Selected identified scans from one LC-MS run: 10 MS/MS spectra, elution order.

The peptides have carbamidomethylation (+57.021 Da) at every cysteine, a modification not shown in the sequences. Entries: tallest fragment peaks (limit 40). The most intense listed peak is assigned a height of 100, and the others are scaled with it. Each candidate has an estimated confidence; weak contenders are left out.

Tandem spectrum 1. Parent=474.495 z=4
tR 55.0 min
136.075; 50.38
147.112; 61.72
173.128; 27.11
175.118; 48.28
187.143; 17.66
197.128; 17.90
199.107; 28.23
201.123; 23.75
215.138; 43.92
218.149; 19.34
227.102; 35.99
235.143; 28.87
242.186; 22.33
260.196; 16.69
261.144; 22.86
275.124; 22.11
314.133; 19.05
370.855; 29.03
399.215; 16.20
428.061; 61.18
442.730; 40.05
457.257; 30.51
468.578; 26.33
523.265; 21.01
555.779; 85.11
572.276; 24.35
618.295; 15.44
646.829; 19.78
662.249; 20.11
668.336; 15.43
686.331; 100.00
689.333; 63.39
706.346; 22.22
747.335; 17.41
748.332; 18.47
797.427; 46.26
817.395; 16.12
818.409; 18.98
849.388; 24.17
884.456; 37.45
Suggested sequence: AKDQGSVVPESPKDQGPR (highly likely, 90%)
Ion assignments: 555.779 y10++ | 175.118 y1 | 797.427 y7 | 442.730 y8++ | 884.456 y8 | 370.855 y10+++ | 572.276 y5 | 314.133 internal-PES | 399.215 y7++ | 668.336 b7-H2O

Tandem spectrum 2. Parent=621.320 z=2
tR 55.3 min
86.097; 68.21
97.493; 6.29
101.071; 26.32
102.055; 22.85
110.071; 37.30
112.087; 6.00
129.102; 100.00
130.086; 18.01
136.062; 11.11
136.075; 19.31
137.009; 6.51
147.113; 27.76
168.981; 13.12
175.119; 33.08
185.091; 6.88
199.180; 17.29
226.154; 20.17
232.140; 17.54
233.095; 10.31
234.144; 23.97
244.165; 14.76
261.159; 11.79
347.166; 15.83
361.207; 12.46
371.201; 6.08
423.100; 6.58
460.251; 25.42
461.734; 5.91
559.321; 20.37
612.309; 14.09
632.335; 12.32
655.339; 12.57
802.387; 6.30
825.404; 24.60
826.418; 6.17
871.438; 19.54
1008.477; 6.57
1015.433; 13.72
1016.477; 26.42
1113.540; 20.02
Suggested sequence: KPSQADMLHSK (almost certain, 99%)
Ion assignments: 129.102 y1-H2O | 86.097 immonium L/I | 110.071 immonium H | 147.113 y1 | 1016.477 y9 | 101.071 immonium Q | 234.144 y2 | 226.154 b2 | 1113.540 y10 | 871.438 b8 | 130.086 y1-NH3 | 612.309 precursor-H2O++ | 1008.477 b9 | 371.201 y3

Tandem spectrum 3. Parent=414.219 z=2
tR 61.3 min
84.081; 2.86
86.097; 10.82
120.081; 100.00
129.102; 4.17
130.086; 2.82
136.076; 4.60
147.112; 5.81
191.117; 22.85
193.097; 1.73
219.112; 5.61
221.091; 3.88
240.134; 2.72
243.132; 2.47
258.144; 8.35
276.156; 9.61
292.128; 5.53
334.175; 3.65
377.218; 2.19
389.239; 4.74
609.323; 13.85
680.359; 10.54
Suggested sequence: FAGYIEK (almost certain, 99%)
Ion assignments: 120.081 immonium F | 191.117 a2 | 609.323 y5 | 86.097 immonium L/I | 680.359 y6 | 276.156 y2 | 258.144 y2-H2O | 147.112 y1 | 219.112 b2 | 292.128 internal-AGY | 389.239 y3 | 136.076 immonium Y | 129.102 y1-H2O | 221.091 internal-GY | 334.175 internal-GYI | 84.081 immonium K-NH3 | 130.086 y1-NH3 | 243.132 internal-IE | 193.097 internal-GY-CO

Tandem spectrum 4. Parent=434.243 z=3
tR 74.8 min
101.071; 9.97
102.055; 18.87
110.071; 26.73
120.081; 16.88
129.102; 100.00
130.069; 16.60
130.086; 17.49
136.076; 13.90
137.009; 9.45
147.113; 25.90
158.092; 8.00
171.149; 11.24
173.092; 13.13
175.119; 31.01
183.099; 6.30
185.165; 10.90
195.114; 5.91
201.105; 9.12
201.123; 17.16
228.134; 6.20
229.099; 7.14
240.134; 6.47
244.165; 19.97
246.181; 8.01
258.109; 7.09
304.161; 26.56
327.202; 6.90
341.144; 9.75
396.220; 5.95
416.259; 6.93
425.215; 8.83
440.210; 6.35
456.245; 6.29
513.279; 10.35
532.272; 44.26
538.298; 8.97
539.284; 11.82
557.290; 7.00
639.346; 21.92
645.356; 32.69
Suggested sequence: VVQETVLVEER (almost certain, 99%)
Ion assignments: 532.272 y4 | 645.356 y5 | 175.119 y1 | 304.161 y2 | 102.055 immonium E | 539.284 b5-H2O | 171.149 a2 | 101.071 immonium Q | 158.092 y1-NH3 | 557.290 b5 | 327.202 b3 | 456.245 b4

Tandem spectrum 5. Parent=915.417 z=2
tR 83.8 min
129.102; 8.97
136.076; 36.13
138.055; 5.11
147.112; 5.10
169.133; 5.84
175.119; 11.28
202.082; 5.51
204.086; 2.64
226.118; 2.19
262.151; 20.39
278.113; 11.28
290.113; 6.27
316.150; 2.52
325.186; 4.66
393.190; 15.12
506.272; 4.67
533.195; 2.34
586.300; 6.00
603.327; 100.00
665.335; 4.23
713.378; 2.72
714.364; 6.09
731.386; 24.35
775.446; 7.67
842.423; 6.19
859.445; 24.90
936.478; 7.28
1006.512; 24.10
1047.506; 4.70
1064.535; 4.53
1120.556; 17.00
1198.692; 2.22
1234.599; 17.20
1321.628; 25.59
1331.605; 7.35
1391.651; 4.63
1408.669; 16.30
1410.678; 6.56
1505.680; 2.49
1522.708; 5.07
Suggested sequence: GSYNSSNNFQQPLMSR (almost certain, 99%)
Ion assignments: 603.327 y5 | 136.076 immonium Y | 1321.628 y11 | 859.445 y7 | 731.386 y6 | 1006.512 y8 | 262.151 y2 | 1234.599 y10 | 1120.556 y9 | 1408.669 y12 | 393.190 y3 | 175.119 y1 | 278.113 internal-YN | 290.113 b3-H2O | 842.423 y7-NH3 | 714.364 y6-NH3 | 586.300 y5-NH3 | 202.082 internal-NS | 1522.708 y13 | 506.272 y4 | 713.378 y6-H2O | 1505.680 y13-NH3 | 226.118 internal-QP

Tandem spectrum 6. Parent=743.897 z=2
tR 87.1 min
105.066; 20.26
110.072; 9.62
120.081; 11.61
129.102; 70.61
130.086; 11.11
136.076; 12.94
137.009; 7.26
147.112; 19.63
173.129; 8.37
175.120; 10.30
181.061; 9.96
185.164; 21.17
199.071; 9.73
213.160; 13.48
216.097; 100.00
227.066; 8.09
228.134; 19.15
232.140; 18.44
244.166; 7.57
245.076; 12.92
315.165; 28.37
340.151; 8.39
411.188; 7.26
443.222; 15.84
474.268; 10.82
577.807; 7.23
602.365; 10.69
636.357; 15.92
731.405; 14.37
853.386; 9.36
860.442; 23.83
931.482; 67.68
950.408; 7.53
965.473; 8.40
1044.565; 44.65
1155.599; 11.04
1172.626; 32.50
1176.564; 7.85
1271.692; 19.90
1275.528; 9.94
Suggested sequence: SQVQIAEEKLEGR (almost certain, 99%)
Ion assignments: 216.097 b2 | 931.482 y8 | 1044.565 y9 | 1172.626 y10 | 315.165 b3 | 860.442 y7 | 1271.692 y11 | 228.134 internal-QV | 232.140 y2 | 636.357 y11++ | 443.222 b4 | 731.405 y6 | 1155.599 y10-NH3 | 474.268 y4 | 602.365 y5 | 175.120 y1 | 199.071 b2-NH3 | 577.807 y10-H2O++

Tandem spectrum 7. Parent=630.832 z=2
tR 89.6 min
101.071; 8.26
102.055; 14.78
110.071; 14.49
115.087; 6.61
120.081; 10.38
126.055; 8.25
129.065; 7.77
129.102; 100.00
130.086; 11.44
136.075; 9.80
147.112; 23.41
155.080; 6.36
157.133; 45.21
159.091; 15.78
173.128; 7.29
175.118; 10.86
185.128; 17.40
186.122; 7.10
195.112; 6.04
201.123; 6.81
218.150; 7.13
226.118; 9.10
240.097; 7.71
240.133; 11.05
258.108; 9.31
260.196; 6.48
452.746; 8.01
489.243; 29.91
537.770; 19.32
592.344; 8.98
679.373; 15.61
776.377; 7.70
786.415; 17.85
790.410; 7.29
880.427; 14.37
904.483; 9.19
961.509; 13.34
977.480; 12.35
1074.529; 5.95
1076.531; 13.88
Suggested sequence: ALDGPQSGFQLK (almost certain, 99%)
Ion assignments: 129.102 y1-H2O | 157.133 a2 | 147.112 y1 | 185.128 b2 | 679.373 y6 | 1076.531 y10 | 961.509 y9 | 130.086 y1-NH3 | 120.081 immonium F | 904.483 y8 | 592.344 y5 | 101.071 immonium Q | 452.746 y8++ | 790.410 y7-NH3 | 260.196 y2

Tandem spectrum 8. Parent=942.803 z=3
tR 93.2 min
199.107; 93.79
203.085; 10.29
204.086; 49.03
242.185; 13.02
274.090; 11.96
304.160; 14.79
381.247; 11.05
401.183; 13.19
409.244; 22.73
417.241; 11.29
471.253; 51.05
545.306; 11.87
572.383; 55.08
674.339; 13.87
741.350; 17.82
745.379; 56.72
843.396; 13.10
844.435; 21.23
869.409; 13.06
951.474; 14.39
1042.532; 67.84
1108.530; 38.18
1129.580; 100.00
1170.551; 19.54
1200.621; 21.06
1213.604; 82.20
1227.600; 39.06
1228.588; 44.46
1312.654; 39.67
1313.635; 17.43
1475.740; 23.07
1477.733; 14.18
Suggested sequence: MAPTPIPTRSPSDSSTASTPVAEQIER (almost certain, 99%)
Ion assignments: 1129.580 y10 | 199.107 internal-PT | 1213.604 y23++ | 1042.532 y9 | 745.379 y6 | 471.253 y8++ | 1312.654 y25++ | 1108.530 y21++ | 1475.740 y14 | 409.244 internal-PTPI | 844.435 y7 | 1200.621 y11 | 304.160 y2 | 674.339 y5 | 401.183 b4 | 545.306 y4 | 417.241 y3 | 203.085 b2

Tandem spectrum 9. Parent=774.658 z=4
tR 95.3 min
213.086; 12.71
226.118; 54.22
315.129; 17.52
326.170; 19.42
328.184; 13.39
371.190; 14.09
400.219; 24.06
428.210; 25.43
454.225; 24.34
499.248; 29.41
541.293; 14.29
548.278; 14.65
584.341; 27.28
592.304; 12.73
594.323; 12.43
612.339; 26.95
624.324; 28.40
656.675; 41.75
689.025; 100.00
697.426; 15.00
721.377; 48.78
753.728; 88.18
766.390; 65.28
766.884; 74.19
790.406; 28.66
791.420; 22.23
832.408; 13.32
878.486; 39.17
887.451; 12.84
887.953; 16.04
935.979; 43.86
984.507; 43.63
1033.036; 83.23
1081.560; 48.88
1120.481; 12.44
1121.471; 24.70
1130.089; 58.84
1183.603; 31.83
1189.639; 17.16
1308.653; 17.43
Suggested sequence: GAEGILAPQPPPPPPQQHQERPGAAAIGSAR (highly likely, 90%)
Ion assignments: 689.025 y20+++ | 753.728 y22+++ | 1033.036 y20++ | 766.390 y15-NH3++ | 1130.089 y22++ | 226.118 internal-PQ | 1081.560 y21++ | 721.377 y21+++ | 935.979 y18++ | 984.507 y19++ | 656.675 y19+++ | 624.324 y18+++ | 584.341 a7 | 612.339 b7 | 428.210 b5 | 400.219 a5 | 315.129 b4 | 887.953 y17++ M+1 | 548.278 internal-PPPQQ | 541.293 b6 | 371.190 internal-AEGI | 887.451 y17++ | 594.323 b7-H2O

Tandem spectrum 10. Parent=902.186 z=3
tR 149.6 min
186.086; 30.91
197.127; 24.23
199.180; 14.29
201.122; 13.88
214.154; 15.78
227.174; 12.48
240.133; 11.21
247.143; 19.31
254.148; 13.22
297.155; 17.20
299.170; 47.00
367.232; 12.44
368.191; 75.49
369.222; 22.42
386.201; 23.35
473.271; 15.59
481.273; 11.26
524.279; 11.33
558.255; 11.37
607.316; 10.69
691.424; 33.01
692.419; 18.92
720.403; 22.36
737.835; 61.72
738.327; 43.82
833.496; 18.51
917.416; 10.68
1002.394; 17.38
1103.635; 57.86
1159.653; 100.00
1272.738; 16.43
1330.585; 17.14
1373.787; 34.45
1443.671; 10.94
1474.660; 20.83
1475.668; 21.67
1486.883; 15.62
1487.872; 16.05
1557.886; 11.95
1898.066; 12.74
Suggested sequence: NAISLPVIGGPQALTLPTAQAPPKPPR (highly likely, 90%)
Ion assignments: 1159.653 y11 | 368.191 b4-H2O | 1103.635 y22++ | 299.170 b3 | 1373.787 y13 | 691.424 y6 | 186.086 b2 | 197.127 internal-PV | 386.201 b4 | 369.222 y3 | 297.155 internal-PQA | 1272.738 y12 | 1486.883 y14 | 201.122 internal-IS | 367.232 internal-PVIG | 481.273 b5-H2O

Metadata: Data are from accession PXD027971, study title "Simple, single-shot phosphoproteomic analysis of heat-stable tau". Species in the dataset: Macaca mulatta and Rattus norvegicus. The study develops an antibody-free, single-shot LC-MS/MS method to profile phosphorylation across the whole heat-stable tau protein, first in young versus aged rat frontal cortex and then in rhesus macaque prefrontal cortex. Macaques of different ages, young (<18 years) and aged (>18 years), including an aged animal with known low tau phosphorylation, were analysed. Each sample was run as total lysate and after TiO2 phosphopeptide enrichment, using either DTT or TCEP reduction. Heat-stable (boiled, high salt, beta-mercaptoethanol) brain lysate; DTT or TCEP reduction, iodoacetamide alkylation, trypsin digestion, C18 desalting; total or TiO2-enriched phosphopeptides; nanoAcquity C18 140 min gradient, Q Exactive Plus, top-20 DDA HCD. Recorded for this sample: material: dorsolateral prefrontal cortex; time: 28.6 years of age; age group: aged; extract: heat-stable fraction, total lysate (unenriched). Proteins were proteolysed with trypsin.